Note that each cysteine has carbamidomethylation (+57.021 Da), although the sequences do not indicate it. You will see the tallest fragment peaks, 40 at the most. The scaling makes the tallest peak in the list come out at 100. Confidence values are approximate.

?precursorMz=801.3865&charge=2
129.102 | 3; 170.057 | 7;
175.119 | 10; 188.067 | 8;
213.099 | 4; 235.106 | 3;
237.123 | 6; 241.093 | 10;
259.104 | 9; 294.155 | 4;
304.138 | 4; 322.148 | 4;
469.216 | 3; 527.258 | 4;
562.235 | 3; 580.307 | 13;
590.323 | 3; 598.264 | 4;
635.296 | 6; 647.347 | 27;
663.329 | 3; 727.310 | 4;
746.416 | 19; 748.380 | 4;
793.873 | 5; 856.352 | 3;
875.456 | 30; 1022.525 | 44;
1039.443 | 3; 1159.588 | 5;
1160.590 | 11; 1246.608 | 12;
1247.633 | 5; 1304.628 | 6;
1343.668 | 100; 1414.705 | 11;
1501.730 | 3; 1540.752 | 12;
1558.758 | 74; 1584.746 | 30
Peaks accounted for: 170.06 = b2-18; 175.12 = y1; 188.07 = b2; 241.09 = b3-18; 259.10 = b3; 304.14 = PSH-18 internal; 322.15 = PSH internal; 469.22 = b9-18^2+; 562.24 = b6-18; 590.32 = y6; 598.26 = PSHFE internal; 647.35 = y7; 663.33 = y13-18^2+; 727.31 = b7; 746.42 = y8; 856.35 = b8; 875.46 = y9; 1022.53 = y10; 1159.59 = y11; 1246.61 = y12; 1343.67 = y13; 1414.71 = y14; 1501.73 = y15
Shortlist: {"[+43.0058]-GSAPSHFEVGSASVAR": "80%", "something else": "20%"}
Measured neutral mass: 1600.758 Da

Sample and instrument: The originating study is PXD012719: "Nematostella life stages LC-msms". The sample was prepared from Nematostella vectensis. The sample was digested using trypsin. The instrument was Q Exactive. Where isotope peaks gave a fragment's charge, it was converted to its singly charged m/z.